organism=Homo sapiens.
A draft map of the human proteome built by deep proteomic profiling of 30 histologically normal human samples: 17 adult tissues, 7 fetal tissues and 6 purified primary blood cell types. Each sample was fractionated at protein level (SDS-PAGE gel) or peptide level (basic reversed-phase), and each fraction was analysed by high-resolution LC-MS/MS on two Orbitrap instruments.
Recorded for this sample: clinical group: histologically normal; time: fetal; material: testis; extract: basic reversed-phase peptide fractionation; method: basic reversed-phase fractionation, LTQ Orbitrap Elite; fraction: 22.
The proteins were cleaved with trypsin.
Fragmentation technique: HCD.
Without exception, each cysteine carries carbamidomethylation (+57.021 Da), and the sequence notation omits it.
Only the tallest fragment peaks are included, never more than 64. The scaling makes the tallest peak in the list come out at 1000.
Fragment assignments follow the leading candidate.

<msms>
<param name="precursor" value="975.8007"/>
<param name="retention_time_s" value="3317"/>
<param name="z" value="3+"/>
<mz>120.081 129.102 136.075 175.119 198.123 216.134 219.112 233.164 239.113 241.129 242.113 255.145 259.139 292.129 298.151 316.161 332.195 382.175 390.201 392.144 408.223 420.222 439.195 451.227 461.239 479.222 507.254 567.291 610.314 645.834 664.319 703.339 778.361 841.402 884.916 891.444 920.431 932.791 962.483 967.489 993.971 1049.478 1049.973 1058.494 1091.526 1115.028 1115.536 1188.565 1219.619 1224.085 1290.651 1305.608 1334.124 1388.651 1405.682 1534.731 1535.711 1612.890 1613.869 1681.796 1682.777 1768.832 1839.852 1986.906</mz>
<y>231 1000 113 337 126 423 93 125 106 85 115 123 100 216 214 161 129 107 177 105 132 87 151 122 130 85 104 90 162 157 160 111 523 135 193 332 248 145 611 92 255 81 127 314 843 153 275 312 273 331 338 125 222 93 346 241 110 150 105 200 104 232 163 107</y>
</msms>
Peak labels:
ion	m/z
imm F	120.081
imm Y	136.075
y1	175.119
int. AF	219.112
b2-18	241.129
b2-17	242.113
b2	259.139
int. GYA	292.129
b3-18	298.151
b3	316.161
int. AFI	332.195
int. YAF	382.175
int. FIE	390.201
int. FED	392.144
int. KGYA	420.222
int. GYAF	439.195
a4	451.227
int. AFIE	461.239
b4	479.222
y10^2+	610.314
y11^2+	645.834
y5	664.319
y12^2+	703.339
y6	778.361
y14^2+	841.402
y15^2+	884.916
y7	891.444
y16^2+	920.431
y8	962.483
y17^2+	993.971
y18-18^2+	1049.478
y18-17^2+	1049.973
y18^2+	1058.494
y9	1091.526
y19^2+	1115.028
y19^2+ M+1	1115.536
y20^2+	1188.565
y10	1219.619
y21^2+	1224.085
y11	1290.651
y22^2+	1305.608
y23^2+	1334.124
y12-17	1388.651
y12	1405.682
y13	1534.731
y14	1681.796
y15	1768.832
y16	1839.852
y17	1986.906
Top hit: [+43.0058]-SKGYAFIEFASFEDAKEALNSCNKR, probability 0.95
Modifications: carbamylation on the N-terminus; Chemical formula: C128H193N35O42S; Precursor mass error: +1.4 ppm; Intensity explained: 78%; Protein: Nucleolin (NCL, P19338); Organism: Homo sapiens; Precursor neutral mass: 2924.380 Da; Residues whose order the peaks leave open: S1-K2, S21-K24